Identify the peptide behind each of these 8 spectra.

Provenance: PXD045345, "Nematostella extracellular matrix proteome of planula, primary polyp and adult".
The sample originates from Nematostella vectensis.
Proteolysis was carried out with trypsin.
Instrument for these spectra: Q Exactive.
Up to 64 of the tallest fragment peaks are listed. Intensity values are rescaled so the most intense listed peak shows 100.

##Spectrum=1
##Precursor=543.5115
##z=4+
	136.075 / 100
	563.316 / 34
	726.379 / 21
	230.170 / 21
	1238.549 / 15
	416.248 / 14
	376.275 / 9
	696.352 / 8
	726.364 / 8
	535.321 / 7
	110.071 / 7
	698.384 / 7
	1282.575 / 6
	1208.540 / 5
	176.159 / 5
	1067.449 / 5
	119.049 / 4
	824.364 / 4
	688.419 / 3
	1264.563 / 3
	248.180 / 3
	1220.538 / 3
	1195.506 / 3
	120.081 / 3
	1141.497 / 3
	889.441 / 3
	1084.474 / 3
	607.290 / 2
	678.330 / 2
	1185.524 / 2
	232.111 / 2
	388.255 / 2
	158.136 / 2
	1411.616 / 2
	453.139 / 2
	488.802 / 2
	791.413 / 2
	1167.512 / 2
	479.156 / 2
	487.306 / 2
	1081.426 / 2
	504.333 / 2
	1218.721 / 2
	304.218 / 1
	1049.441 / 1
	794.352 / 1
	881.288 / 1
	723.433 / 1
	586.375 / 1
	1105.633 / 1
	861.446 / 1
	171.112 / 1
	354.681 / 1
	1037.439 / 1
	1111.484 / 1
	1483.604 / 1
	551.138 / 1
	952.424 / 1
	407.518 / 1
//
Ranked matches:
1. (tmt)-WFYYPTNEDPSQK(tmt) plus a potassium ion in place of a proton (+37.956 Da), site not determined: 0.90
Labelled peaks: {"120.081": "Imm-F", "136.075": "Imm-Y", "230.170": "intact tag", "376.275": "y1", "388.255": "a1", "416.248": "b1", "487.306": "y2-NH3", "504.333": "y2", "535.321": "a2", "563.316": "b2", "688.419": "y4", "698.384": "a3", "726.379": "b3", "824.364": "y5-NH3", "861.446": "a4", "889.441": "b4", "952.424": "y6-H2O", "1067.449": "y7-NH3", "1084.474": "y7", "1167.512": "y8-H2O", "1185.524": "y8", "1264.563": "y9-H2O", "1282.575": "y9", "1483.604": "b9"}

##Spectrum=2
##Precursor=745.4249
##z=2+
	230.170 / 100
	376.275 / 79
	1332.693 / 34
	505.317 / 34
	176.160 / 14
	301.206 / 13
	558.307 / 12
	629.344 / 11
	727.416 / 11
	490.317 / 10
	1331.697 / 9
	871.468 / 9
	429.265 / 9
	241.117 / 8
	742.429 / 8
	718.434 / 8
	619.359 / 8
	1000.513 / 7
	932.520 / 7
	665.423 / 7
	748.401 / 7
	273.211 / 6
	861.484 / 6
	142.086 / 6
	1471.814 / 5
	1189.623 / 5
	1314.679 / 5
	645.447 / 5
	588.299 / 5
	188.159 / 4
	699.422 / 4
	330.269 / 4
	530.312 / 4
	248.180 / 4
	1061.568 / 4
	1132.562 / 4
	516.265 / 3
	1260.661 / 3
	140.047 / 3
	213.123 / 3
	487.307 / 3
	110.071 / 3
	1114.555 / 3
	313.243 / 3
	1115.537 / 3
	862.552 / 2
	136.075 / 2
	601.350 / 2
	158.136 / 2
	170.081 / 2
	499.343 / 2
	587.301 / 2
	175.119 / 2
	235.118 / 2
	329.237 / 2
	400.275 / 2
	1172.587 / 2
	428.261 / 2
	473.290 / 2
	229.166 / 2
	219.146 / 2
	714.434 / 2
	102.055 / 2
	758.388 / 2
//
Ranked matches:
1. (tmt)-AQEALEENK(tmt): 0.90
Elemental formula: C58[13C]8H110N14[15N]2O22 | Calculated monoisotopic mass: 1488.8190 Da | Matched intensity: 58% | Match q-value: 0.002 | Organism: Nematostella vectensis
Labelled peaks: {"102.055": "Imm-E", "230.170": "intact tag", "273.211": "a1", "301.206": "b1", "376.275": "y1", "429.265": "b2", "473.290": "y2-NH3", "490.317": "y2", "530.312": "a3", "558.307": "b3", "601.350": "y3-H2O", "619.359": "y3", "629.344": "b4", "714.434": "a5", "742.429": "b5", "748.401": "y4", "861.484": "y5", "871.468": "b6", "932.520": "y6", "1000.513": "b7", "1061.568": "y7", "1114.555": "b8", "1172.587": "y8-NH3", "1189.623": "y8"}

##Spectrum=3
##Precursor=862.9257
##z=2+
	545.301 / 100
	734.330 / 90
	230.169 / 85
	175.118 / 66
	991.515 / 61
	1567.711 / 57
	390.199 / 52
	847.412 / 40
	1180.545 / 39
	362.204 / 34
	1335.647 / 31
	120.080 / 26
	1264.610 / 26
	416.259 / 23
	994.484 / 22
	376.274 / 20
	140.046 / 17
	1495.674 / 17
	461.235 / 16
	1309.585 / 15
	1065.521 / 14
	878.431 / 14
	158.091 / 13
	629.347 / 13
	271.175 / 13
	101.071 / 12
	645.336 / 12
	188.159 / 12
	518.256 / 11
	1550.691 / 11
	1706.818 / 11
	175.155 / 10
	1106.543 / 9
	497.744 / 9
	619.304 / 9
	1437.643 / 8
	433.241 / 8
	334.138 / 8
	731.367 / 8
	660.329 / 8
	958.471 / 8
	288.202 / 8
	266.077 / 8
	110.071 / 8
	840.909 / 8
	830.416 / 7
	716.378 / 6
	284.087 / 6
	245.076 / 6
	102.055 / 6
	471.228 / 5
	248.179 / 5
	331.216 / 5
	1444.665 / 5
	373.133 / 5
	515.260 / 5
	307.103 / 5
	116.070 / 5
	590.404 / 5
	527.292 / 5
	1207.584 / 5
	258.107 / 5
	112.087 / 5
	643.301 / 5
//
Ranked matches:
1. (tmt)-C(cam)AGTDIFADEQIR: 0.99
Elemental formula: C70[13C]4H118N19[15N]O25S | Calculated monoisotopic mass: 1723.8402 Da | Matched intensity: 76% | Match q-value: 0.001 | Organism: Nematostella vectensis
Labelled peaks: {"101.071": "Imm-Q", "102.055": "Imm-E", "112.087": "Imm-R-NH3", "120.080": "Imm-F", "158.091": "y1-NH3", "175.118": "y1", "230.169": "intact tag", "245.076": "internal DE", "258.107": "internal EQ", "271.175": "y2-NH3", "288.202": "y2", "334.138": "internal FAD", "362.204": "a1", "373.133": "internal DEQ", "390.199": "b1", "416.259": "y3", "433.241": "a2", "461.235": "b2", "518.256": "b3", "527.292": "y4-H2O", "545.301": "y4", "619.304": "b4", "643.301": "y5-NH3", "660.329": "y5", "731.367": "y6", "734.330": "b5", "847.412": "b6", "878.431": "y7", "991.515": "y8", "994.484": "b7", "1065.521": "b8", "1106.543": "y9", "1180.545": "b9", "1207.584": "y10", "1264.610": "y11", "1309.585": "b10", "1335.647": "y12", "1437.643": "b11"}

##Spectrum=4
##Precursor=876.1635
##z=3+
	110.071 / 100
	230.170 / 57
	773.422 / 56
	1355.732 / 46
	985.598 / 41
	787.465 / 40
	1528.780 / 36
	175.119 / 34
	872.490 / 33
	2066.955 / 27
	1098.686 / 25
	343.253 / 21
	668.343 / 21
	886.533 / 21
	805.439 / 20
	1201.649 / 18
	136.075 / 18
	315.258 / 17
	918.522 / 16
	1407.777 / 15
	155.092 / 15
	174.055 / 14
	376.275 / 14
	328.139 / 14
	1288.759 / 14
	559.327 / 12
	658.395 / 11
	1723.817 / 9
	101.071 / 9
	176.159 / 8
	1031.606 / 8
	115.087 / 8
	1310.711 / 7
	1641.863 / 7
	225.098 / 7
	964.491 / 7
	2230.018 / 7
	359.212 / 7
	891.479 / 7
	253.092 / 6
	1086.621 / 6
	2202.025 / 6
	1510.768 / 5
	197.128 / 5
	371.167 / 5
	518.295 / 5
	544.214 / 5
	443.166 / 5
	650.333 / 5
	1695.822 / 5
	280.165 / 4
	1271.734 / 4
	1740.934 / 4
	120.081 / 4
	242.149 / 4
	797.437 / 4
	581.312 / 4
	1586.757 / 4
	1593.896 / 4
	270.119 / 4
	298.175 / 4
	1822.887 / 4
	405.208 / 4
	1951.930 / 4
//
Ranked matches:
1. (tmt)-ESLVDVITDHW(kyn)IVVPTVTTLR: 0.90
Elemental formula: C116[13C]4H197N28[15N]O36 | Calculated monoisotopic mass: 2625.4581 Da | Matched intensity: 62% | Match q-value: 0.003 | Organism: Nematostella vectensis
Labelled peaks: {"110.071": "Imm-H", "175.119": "y1", "197.128": "internal VP", "225.098": "internal DH-CO", "230.170": "intact tag", "253.092": "internal DH", "280.165": "internal VPT-H2O", "298.175": "internal VPT", "328.139": "internal HW(kyn)", "359.212": "b1", "443.166": "internal DHW(kyn)", "544.214": "internal TDHW(kyn)", "559.327": "b3", "658.395": "b4", "773.422": "b5", "787.465": "y7", "872.490": "b6", "886.533": "y8", "918.522": "y16-H2O++", "985.598": "y9", "1086.621": "b8", "1098.686": "y10", "1201.649": "b9", "1271.734": "y11-NH3", "1288.759": "y11", "1510.768": "b11-H2O", "1528.780": "b11", "1641.863": "b12", "1740.934": "b13"}

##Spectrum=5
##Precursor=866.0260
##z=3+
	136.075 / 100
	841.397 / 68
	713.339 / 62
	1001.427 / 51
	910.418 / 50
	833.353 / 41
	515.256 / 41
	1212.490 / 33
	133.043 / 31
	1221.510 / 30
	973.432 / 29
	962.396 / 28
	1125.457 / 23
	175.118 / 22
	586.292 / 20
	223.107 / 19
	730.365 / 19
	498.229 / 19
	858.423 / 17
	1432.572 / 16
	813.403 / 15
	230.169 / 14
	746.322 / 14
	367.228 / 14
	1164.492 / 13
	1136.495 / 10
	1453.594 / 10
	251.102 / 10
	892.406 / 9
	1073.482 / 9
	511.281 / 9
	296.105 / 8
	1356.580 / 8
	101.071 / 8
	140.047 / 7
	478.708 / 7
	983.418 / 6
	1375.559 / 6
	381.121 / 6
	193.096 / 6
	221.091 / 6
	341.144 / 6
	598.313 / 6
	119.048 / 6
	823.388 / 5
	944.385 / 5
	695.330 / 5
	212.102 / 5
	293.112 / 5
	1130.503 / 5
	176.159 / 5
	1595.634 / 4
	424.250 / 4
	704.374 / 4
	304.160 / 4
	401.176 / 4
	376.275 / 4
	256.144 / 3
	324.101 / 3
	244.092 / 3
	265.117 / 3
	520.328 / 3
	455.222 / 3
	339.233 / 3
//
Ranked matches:
1. (tmt)-HGSSDQC(cam)YGYSYQ(deam)SC(cam)APNER: 0.99
Elemental formula: C104[13C]4H155N30[15N]O40S2 | Calculated monoisotopic mass: 2595.0594 Da | Matched intensity: 85% | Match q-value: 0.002 | Organism: Nematostella vectensis
Labelled peaks: {"101.071": "Imm-Q", "133.043": "Imm-C(cam)", "136.075": "Imm-Y", "175.118": "y1", "193.096": "internal YG-CO", "212.102": "internal PN", "221.091": "internal YG", "223.107": "internal YS-CO", "230.169": "intact tag", "244.092": "internal DQ", "251.102": "internal YS", "256.144": "b3++", "265.117": "internal YQ(deam)-CO", "293.112": "internal YQ(deam)", "296.105": "internal C(cam)Y-CO", "304.160": "y2", "324.101": "internal C(cam)Y", "339.233": "a1", "341.144": "internal PNE", "367.228": "b1", "381.121": "internal C(cam)YG", "401.176": "y3-NH3", "424.250": "b2", "498.229": "y4-NH3", "511.281": "b3", "515.256": "y4", "586.292": "y5", "598.313": "b4", "695.330": "b5-H2O", "713.339": "b5", "746.322": "y6", "813.403": "a6", "823.388": "b6-H2O", "833.353": "y7", "841.397": "b6", "944.385": "y8-H2O", "962.396": "y8", "973.432": "a7", "983.418": "b7-H2O", "1001.427": "b7", "1125.457": "y9", "1136.495": "a8", "1164.492": "b8", "1212.490": "y10", "1221.510": "b9", "1375.559": "y11", "1432.572": "y12", "1453.594": "b11-H2O", "1595.634": "y13"}

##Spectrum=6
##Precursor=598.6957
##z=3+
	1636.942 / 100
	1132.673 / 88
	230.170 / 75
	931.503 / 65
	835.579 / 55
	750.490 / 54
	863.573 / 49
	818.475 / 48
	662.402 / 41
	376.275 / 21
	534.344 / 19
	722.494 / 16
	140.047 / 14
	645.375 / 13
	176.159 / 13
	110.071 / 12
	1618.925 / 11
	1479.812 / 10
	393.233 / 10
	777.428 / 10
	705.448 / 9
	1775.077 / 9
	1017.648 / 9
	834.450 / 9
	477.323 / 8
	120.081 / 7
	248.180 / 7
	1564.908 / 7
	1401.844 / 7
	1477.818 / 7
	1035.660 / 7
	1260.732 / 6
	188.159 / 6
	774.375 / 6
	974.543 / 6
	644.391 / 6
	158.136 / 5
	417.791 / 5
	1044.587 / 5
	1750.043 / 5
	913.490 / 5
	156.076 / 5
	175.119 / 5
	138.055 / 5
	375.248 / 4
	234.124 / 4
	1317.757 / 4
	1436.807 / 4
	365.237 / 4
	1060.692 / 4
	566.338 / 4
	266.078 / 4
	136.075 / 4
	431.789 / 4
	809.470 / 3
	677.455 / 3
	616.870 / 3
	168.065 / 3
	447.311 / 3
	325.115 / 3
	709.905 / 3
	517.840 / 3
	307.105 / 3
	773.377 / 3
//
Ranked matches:
1. (tmt)-YK(tmt)IPGN(deam)QGTK(tmt): 0.99
Elemental formula: C73[13C]12H139N16[15N]3O22 | Calculated monoisotopic mass: 1793.0656 Da | Matched intensity: 61% | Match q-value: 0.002 | Organism: Nematostella vectensis
Labelled peaks: {"136.075": "Imm-Y", "230.170": "intact tag", "365.237": "a1", "376.275": "y1", "393.233": "b1", "477.323": "y2", "534.344": "y3", "644.391": "y4-H2O", "645.375": "y4-NH3", "662.402": "y4", "709.905": "b9++", "722.494": "a2", "750.490": "b2", "777.428": "y5", "834.450": "y6", "835.579": "a3", "863.573": "b3", "913.490": "y7-H2O", "931.503": "y7", "1017.648": "b5", "1044.587": "y8", "1132.673": "b6", "1260.732": "b7", "1317.757": "b8", "1401.844": "y9"}

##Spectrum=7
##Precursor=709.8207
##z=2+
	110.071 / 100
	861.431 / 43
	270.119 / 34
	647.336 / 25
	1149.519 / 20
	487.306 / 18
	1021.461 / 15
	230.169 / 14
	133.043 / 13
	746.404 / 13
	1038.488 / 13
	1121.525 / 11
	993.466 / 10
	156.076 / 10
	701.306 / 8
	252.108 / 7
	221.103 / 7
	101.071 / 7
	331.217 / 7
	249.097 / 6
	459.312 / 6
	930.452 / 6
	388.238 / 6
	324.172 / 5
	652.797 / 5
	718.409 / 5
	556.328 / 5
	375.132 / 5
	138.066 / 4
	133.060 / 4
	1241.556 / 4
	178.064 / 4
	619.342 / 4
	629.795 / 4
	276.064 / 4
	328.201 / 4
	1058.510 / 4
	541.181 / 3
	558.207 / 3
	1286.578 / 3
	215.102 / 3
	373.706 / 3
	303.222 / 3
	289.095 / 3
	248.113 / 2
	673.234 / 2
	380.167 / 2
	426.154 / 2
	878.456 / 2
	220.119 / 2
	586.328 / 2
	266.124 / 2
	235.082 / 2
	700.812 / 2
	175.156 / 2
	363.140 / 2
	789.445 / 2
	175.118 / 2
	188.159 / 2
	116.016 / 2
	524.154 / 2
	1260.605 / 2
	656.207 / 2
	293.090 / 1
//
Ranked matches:
1. (tmt)-TGVC(cam)VDC(cam)QHN: 0.99
Elemental formula: C53[13C]4H92N17[15N]O20S2 | Calculated monoisotopic mass: 1417.6281 Da | Matched intensity: 79% | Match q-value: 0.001 | Organism: Nematostella vectensis
Labelled peaks: {"101.071": "Imm-Q", "110.071": "Imm-H", "133.043": "Imm-C(cam)", "133.060": "y1", "215.102": "internal VD", "230.169": "intact tag", "252.108": "y2-H2O", "266.124": "internal QH", "270.119": "y2", "276.064": "internal DC(cam)", "289.095": "internal C(cam)Q", "303.222": "a1", "331.217": "b1", "375.132": "internal C(cam)VD", "380.167": "y3-H2O", "388.238": "b2", "426.154": "internal C(cam)QH", "459.312": "a3", "487.306": "b3", "541.181": "y4-NH3", "558.207": "y4", "619.342": "a4", "647.336": "b4", "656.207": "y5-NH3", "673.234": "y5", "700.812": "precursor-H2O++", "701.306": "precursor-NH3++", "718.409": "a5", "746.404": "b5", "861.431": "b6", "993.466": "a7", "1021.461": "b7", "1121.525": "a8", "1149.519": "b8", "1286.578": "b9"}

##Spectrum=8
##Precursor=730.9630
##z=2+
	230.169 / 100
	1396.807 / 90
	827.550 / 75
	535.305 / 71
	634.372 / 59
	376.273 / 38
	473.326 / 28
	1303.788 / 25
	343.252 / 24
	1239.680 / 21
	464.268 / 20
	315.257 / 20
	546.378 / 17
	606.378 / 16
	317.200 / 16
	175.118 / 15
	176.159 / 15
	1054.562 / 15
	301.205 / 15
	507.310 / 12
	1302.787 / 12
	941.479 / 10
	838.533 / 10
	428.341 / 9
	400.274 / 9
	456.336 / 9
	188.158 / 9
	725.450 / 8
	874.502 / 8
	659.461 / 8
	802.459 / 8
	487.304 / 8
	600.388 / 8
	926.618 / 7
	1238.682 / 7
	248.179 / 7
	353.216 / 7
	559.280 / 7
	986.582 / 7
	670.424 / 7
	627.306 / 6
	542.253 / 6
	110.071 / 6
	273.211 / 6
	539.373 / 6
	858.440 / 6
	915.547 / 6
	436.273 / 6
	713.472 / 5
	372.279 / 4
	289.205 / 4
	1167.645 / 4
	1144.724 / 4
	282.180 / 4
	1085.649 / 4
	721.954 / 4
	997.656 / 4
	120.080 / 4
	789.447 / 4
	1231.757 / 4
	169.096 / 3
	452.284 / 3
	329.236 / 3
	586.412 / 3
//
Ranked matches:
1. (tmt)-AVSLIC(cam)LPK(tmt) as its M+2 isotope: 0.90
Elemental formula: C61[13C]8H121N13[15N]2O16S | Calculated monoisotopic mass: 1457.9046 Da | Matched intensity: 24% | Organism: Nematostella vectensis
Labelled peaks: {"230.169": "intact tag", "273.211": "a1", "301.205": "b1", "372.279": "a2", "376.273": "y1", "400.274": "b2", "473.326": "y2", "487.304": "b3", "586.412": "y3", "600.388": "b4", "713.472": "b5", "986.582": "b7"}